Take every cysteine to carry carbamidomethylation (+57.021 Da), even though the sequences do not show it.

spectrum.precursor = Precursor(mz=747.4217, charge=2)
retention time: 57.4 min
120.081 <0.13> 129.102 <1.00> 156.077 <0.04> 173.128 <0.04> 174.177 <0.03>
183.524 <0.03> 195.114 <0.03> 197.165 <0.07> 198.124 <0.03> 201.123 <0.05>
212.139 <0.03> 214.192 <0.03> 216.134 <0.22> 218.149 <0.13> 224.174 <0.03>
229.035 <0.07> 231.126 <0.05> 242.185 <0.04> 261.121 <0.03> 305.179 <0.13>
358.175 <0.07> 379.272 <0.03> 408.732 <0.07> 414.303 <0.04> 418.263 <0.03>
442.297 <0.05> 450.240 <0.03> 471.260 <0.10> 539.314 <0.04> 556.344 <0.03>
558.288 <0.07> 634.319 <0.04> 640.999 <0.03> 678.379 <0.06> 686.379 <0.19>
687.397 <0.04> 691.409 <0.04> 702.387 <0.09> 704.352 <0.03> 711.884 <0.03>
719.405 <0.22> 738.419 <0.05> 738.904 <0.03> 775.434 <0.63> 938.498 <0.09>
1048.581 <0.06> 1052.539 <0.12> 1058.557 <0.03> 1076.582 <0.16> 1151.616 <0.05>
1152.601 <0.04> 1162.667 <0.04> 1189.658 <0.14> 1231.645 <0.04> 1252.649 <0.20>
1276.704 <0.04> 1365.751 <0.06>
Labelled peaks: 195.114 [internal-PP]; 198.124 [internal-SK-H2O]; 201.123 [y2-NH3]; 214.192 [a2]; 216.134 [internal-SK]; 218.149 [y2]; 224.174 [b2-H2O]; 242.185 [b2]; 261.121 [internal-YP]; 305.179 [y3]; 358.175 [internal-YPP]; 408.732 [b7^2]; 414.303 [a4]; 418.263 [y4]; 442.297 [b4]; 471.260 [internal-PPYI]; 539.314 [b5-NH3]; 556.344 [b5]; 558.288 [internal-PPYIS]; 678.379 [y6]; 691.409 [a6]; 702.387 [b6-NH3]; 719.405 [b6]; 738.419 [parent-H2O^2]; 738.904 [parent-NH3^2]; 775.434 [y7]; 938.498 [y8]; 1048.581 [a9]; 1052.539 [y9]; 1058.557 [b9-H2O]; 1076.582 [b9]; 1151.616 [y10]; 1189.658 [b10]; 1252.649 [y11]; 1276.704 [b11]; 1365.751 [y12]
Hits:
1) KITVNYPPYISKA [99%]
Molecular formula: C71H112N16O19; Monoisotopic mass: 1492.8290 Da; Matched intensity: 62%; Cleavages seen: 10 of 12; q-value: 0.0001; Protein's organism: Homo sapiens; Measured neutral mass: 1492.829 Da

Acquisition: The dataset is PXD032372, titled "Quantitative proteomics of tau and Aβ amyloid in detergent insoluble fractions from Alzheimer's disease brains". Species sampled: Homo sapiens. Sample details: material: frontal cortex; clinical group: Alzheimer's disease. Cleavage enzyme: Lys-N. Precursors were fragmented using HCD; instrument: Orbitrap Eclipse.